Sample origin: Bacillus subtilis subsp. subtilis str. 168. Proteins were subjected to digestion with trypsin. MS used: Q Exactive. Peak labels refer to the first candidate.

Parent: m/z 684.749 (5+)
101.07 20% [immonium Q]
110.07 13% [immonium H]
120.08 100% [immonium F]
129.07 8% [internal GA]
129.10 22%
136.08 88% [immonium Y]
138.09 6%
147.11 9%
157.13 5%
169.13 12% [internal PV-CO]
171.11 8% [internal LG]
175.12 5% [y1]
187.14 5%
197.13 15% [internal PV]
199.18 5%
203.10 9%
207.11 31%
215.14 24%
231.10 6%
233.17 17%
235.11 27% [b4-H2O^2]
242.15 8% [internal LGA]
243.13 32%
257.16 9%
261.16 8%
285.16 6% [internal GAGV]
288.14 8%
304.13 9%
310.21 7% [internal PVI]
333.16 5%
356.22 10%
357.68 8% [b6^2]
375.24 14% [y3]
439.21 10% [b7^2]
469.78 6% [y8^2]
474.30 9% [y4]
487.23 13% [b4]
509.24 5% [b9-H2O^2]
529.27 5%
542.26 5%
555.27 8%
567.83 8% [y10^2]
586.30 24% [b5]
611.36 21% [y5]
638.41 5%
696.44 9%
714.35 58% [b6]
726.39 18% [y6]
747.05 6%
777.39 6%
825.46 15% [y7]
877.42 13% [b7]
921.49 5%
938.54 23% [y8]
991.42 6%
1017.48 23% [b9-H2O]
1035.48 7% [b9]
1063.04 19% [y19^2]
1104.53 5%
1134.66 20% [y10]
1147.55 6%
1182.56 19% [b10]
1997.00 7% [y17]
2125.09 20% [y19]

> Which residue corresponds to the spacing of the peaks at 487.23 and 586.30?
Gap of 99.07 observed, consistent with residue mass 99.07 for valine (V).

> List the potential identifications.
NRDTVQYASFLGAGVYDHYQPVIVDHVISR
Est. probability: 0.99

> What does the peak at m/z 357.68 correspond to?
Identity of m/z 357.68: b6^2 - the first 6 residues (NRDTVQ), charge 2+.

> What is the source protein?
Probable glycine dehydrogenase (decarboxylating) subunit 1 (gcvPA, P54376), residues 64 to 93.

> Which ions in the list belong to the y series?
y1, y3, y4, y5, y6, y7, y8, y10, y17 and y19.

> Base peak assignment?
Peak m/z 120.08 -> immonium F: the immonium ion of phenylalanine.